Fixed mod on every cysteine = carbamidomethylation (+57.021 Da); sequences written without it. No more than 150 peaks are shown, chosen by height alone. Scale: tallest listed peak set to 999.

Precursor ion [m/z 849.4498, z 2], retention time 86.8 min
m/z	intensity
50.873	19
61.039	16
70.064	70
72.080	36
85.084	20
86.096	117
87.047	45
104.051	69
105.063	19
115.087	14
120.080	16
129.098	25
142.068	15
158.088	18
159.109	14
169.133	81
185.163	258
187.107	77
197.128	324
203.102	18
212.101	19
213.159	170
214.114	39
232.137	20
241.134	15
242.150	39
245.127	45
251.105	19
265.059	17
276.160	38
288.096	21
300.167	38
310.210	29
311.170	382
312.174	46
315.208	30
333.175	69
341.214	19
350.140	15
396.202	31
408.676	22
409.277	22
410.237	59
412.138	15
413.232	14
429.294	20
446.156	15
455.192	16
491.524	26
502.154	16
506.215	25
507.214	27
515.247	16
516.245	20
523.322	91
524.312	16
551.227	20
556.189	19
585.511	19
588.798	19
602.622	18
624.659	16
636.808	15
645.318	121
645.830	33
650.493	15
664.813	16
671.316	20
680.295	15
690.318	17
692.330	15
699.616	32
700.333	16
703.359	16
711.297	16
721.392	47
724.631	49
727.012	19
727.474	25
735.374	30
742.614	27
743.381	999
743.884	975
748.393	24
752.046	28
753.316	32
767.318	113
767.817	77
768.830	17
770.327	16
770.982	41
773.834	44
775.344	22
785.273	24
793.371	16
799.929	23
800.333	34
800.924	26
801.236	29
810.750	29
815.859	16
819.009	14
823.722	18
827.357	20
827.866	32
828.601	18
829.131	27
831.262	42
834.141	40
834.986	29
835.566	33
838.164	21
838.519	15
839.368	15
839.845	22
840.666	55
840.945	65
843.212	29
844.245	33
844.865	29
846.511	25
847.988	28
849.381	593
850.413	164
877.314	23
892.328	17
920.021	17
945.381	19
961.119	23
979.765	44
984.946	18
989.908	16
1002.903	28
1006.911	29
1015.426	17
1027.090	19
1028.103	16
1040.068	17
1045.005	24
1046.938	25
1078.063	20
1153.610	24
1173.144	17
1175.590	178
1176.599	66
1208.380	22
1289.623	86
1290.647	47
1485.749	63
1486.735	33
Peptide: VIPVNPFQDEILGEK (prob. 90%)
Theoretical neutral mass: 1696.9036 Da
Protein: CoA-binding protein (HFX_1503, I3R4Q0)
Measured neutral mass: 1696.885 Da
Order not shown by the fragments: P6-L12, G13-K15
Ion assignments:
  70.064 Imm-P
  72.080 Imm-V
  86.096 Imm-L/I
  120.080 Imm-F
  169.133 int(PV-CO)
  185.163 a2
  197.128 int(PV)
  212.101 int(NP)
  213.159 b2
  245.127 int(PF)
  310.210 b3
  311.170 int(PVN)
  312.174 int(PVN) M+1
  333.175 y3
  409.277 b4
  523.322 b5
  636.808 y11-NH3++
  645.318 y11++
  743.381 y13++
  743.884 y13++ M+1
  799.929 y14++
  840.945 precursor-NH3++
  1175.590 y10
  1176.599 y10 M+1
  1289.623 y11
  1485.749 y13

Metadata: The sample comes from Haloferax mediterranei ATCC 33500. Proteins were cut into peptides with trypsin. The fragmentation method was CID.